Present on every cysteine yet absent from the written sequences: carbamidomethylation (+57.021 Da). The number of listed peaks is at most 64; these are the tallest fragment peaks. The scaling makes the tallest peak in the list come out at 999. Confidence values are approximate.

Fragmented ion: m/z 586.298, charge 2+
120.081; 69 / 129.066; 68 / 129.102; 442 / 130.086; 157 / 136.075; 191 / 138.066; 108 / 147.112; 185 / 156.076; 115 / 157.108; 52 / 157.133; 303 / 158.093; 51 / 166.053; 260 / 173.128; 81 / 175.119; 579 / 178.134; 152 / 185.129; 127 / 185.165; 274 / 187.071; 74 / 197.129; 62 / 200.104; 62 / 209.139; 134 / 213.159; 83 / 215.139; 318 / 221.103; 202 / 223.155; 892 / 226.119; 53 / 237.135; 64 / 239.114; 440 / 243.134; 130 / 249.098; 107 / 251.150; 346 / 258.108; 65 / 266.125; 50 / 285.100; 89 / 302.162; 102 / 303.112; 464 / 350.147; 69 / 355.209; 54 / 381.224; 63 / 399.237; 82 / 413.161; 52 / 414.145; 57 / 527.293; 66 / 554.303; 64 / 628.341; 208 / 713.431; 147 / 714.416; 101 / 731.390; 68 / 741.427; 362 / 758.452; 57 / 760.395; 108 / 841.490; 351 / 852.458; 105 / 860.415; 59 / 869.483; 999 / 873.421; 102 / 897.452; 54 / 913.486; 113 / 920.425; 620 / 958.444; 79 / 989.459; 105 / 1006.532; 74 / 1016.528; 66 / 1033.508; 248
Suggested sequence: RIEQTLQHM(+15.99)
Match confidence: 0.99
Competing matches: none found
Modifications: oxidation on M9 | Elemental formula: C48H82N16O16S | Calculated mass: 1170.5815 Da | Intensity explained: 33% | Backbone bonds with an ion: 6 of 8 | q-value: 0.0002 | Order not shown by the fragments: R1-E3
Annotated peaks:
120.081; 69 (unassigned) / 129.066; 68 (unassigned) / 129.102; 442 (unassigned) / 130.086; 157 (unassigned) / 136.075; 191 (unassigned) / 138.066; 108 (unassigned) / 147.112; 185 (unassigned) / 156.076; 115 (unassigned) / 157.108; 52 (unassigned) / 157.133; 303 (unassigned) / 158.093; 51 (unassigned) / 166.053; 260 (y1) / 173.128; 81 (unassigned) / 175.119; 579 (unassigned) / 178.134; 152 (unassigned) / 185.129; 127 (unassigned) / 185.165; 274 (unassigned) / 187.071; 74 (unassigned) / 197.129; 62 (unassigned) / 200.104; 62 (unassigned) / 209.139; 134 (unassigned) / 213.159; 83 (unassigned) / 215.139; 318 (unassigned) / 221.103; 202 (unassigned) / 223.155; 892 (unassigned) / 226.119; 53 (unassigned) / 237.135; 64 (unassigned) / 239.114; 440 (y2-CH4SO) / 243.134; 130 (unassigned) / 249.098; 107 (unassigned) / 251.150; 346 (unassigned) / 258.108; 65 (unassigned) / 266.125; 50 (unassigned) / 285.100; 89 (y2-H2O) / 302.162; 102 (unassigned) / 303.112; 464 (y2) / 350.147; 69 (unassigned) / 355.209; 54 (unassigned) / 381.224; 63 (b3-H2O) / 399.237; 82 (b3) / 413.161; 52 (y3-H2O) / 414.145; 57 (y3-NH3) / 527.293; 66 (b4) / 554.303; 64 (unassigned) / 628.341; 208 (b5) / 713.431; 147 (a6) / 714.416; 101 (unassigned) / 731.390; 68 (unassigned) / 741.427; 362 (b6) / 758.452; 57 (unassigned) / 760.395; 108 (unassigned) / 841.490; 351 (a7) / 852.458; 105 (b7-NH3) / 860.415; 59 (unassigned) / 869.483; 999 (b7) / 873.421; 102 (unassigned) / 897.452; 54 (unassigned) / 913.486; 113 (unassigned) / 920.425; 620 (unassigned) / 958.444; 79 (unassigned) / 989.459; 105 (unassigned) / 1006.532; 74 (b8) / 1016.528; 66 (unassigned) / 1033.508; 248 (unassigned)

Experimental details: Digest: trypsin. Instrument: Q Exactive HF, HCD.